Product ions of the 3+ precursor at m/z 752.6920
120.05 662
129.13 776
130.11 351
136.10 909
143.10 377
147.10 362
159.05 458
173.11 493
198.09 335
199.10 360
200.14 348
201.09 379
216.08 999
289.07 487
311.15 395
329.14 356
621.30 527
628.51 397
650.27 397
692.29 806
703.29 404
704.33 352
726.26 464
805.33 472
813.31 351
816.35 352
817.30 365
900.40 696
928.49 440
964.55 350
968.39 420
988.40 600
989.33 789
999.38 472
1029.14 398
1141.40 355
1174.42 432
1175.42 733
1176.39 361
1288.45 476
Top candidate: DVH(cam)VAAYSPSGFYIASGDASGK (0.25); or D(cam)VHVAAYSPSGFYIASGDASGK (0.10); or other (0.65)
Same sequence; the site is what is uncertain.
Neutral mass: 2255.054 Da
Assignments (best match): 147.10 y1 | 621.30 y7 | 311.15 y7^2+ | 692.29 y8 | 805.33 y9 | 968.39 y10 | 650.27 b6 | 813.31 b7 | 900.40 b8 | 1141.40 b11 | 726.26 b13^2+ | 120.05 immonium F | 136.10 immonium Y

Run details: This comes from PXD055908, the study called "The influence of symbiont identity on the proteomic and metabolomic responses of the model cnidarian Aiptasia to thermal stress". The sample under study is from Exaiptasia diaphana. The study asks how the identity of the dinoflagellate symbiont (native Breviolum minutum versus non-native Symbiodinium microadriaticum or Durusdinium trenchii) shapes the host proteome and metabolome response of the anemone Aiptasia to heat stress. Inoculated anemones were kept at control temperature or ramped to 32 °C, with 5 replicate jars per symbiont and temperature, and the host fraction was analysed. Conditions of this sample: material: host tissue fraction (symbionts removed). The proteins had been digested by trypsin. Instrument: Orbitrap Fusion Lumos; fragmentation: HCD. Fragment m/z values are accurate only to about 0.5.